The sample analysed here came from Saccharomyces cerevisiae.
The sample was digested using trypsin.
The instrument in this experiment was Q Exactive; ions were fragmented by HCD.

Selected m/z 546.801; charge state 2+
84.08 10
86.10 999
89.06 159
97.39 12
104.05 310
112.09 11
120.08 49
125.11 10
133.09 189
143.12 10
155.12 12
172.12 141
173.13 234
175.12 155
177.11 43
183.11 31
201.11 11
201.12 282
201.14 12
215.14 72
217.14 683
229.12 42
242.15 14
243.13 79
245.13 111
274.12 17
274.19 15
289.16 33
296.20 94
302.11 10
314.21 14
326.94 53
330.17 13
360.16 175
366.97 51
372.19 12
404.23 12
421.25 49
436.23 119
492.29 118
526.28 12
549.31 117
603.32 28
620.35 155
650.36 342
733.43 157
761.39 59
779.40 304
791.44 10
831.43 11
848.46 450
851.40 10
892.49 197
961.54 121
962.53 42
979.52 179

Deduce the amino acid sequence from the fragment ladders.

Taking the precursor at m/z 546.801 with its charge of 2+, we get a neutral mass of 1091.587 Da.

From a start of water plus a proton (19.018), the y ions read from the C-terminal end:
y1 175.12: +156.10 = R
y2 274.19: +99.07 = V
y3 421.25: +147.06 = F
y4 492.29: +71.04 = A
y5 620.35: +128.06 = Q
y6 733.43: +113.08 = L/I
y7 848.46: +115.03 = D
y8 961.54: +113.08 = L/I
Remaining mass between the last y ion and MH+: 131.05 = M

The b ions, taken from the N-terminus, build up from a proton (1.007):
b2 245.13: +244.12 = a gap (could be F + P, or L/I + M, in either order)
b3 360.16: +115.03 = D

MLDLQAFVR matches; calculated mass 1091.580 Da. The masses do not tell L from I, so that choice is not read from the ladders.

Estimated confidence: 0.90
Peak assignments: 86.10 immonium L/I, 217.14 a2+, 848.46 y7+, 104.05 immonium M, 201.12 int. LD-CO, 360.16 b3+, 733.43 y6+, 175.12 y1+, 620.35 y5+, 961.54 y8+, 492.29 y4+, 245.13 b2+, 120.08 immonium F, 421.25 y3+, 229.12 int. LD, 603.32 y5-NH3+, 274.19 y2+, 242.15 int. LQ, 404.23 y3-NH3+, 831.43 y7-NH3+, 112.09 immonium R-NH3